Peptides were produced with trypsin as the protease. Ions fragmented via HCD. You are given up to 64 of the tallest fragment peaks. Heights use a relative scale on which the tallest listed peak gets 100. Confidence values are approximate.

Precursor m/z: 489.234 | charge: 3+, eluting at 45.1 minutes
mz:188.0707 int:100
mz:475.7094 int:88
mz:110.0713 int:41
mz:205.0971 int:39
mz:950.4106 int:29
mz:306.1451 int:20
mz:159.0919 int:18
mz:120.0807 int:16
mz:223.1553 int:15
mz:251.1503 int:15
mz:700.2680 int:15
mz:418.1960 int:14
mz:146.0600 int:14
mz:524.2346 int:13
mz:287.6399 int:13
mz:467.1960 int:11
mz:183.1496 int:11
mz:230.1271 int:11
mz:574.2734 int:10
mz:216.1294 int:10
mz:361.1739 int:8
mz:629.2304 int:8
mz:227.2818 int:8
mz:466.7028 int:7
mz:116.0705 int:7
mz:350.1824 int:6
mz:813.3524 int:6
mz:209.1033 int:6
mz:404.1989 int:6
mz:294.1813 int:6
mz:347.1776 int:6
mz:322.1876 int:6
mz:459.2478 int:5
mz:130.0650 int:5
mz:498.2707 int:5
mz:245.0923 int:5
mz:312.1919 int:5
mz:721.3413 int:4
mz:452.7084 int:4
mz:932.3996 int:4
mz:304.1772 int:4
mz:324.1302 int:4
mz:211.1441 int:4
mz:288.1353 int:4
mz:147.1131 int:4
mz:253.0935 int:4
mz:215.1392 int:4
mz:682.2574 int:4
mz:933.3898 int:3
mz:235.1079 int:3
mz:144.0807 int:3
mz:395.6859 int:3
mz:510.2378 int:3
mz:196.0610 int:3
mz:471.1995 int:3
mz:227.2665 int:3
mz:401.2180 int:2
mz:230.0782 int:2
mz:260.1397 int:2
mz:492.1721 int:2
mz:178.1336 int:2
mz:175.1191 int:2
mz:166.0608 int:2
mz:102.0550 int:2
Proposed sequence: HIAHDFNDPLTW (0.99)
Mods: none | Elemental formula: C68H92N18O19 | Monoisotopic mass: 1464.6786 Da | Share of listed intensity explained: 66% | Bonds covered: 10 of 11 | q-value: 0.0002 | Order not shown by the fragments: H1-I2
Assigned peaks: y1 205.0971, y2 306.1451, b2 251.1503, b3 322.1876, b4 459.2478, b4^2 230.1271, b5 574.2734, b5^2 287.6399, b6 721.3413, b6^2 361.1739, b7^2 418.1960, b8 950.4106, b8^2 475.7094, b9^2 524.2346, y2-H2O 288.1353, y3-H2O 401.2180, y4-H2O 498.2707, b3-H2O 304.1772, b8-H2O 932.3996, b8-NH3 933.3898, b8-H2O^2 466.7028, b8-NH3^2 467.1960, a2 223.1553, int(PL-CO) 183.1496, int(AH) 209.1033, int(PL) 211.1441, int(LT) 215.1392, int(ND) 230.0782, int(HD) 253.0935, int(PLT-H2O) 294.1813, int(PLT) 312.1919, int(AHD) 324.1302, int(AHDF) 471.1995, int(DFND) 492.1721, H immonium 110.0713, F immonium 120.0807, W immonium 159.0919